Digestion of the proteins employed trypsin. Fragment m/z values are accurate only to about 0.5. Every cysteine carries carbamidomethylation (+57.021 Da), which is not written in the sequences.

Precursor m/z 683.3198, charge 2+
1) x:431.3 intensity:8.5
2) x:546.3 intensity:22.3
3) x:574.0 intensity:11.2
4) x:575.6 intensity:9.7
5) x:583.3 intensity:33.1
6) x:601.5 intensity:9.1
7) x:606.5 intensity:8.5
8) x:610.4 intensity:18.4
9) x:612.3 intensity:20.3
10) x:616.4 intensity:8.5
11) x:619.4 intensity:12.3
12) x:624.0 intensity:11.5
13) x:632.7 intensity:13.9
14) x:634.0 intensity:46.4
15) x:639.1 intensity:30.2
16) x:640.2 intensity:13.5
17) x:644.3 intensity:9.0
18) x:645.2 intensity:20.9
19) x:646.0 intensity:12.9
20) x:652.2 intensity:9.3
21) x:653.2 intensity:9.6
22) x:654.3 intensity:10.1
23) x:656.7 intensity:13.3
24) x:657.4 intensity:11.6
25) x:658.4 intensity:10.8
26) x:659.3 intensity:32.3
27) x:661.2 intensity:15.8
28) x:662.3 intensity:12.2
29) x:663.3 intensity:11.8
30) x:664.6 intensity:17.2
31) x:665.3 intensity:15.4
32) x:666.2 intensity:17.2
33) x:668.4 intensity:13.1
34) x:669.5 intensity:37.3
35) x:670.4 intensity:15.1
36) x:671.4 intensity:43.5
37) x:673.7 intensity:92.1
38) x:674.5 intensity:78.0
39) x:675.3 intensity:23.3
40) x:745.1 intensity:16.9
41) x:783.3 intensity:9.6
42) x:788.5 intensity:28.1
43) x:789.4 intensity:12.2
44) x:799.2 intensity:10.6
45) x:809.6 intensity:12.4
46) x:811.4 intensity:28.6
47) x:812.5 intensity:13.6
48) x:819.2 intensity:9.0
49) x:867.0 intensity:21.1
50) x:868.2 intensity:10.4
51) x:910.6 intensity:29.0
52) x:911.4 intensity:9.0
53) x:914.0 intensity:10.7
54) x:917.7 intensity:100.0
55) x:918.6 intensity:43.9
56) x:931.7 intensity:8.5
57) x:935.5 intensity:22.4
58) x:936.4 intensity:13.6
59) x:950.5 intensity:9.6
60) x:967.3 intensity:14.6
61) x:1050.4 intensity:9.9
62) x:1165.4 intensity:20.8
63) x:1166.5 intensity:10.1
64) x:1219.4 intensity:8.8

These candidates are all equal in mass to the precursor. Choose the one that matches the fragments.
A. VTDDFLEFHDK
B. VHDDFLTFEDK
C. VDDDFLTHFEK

A

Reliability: 99%
Peaks accounted for: precursor-H2O++ 674.5, y10++ 634.0, y9++ 583.3, y6 788.5, y5 675.3, y7 935.5, y4 546.3, y9 1165.4, y7 iso1 936.4, y6 iso1 789.4, y9 iso1 1166.5, y8 1050.4, b10 1219.4, b4 431.3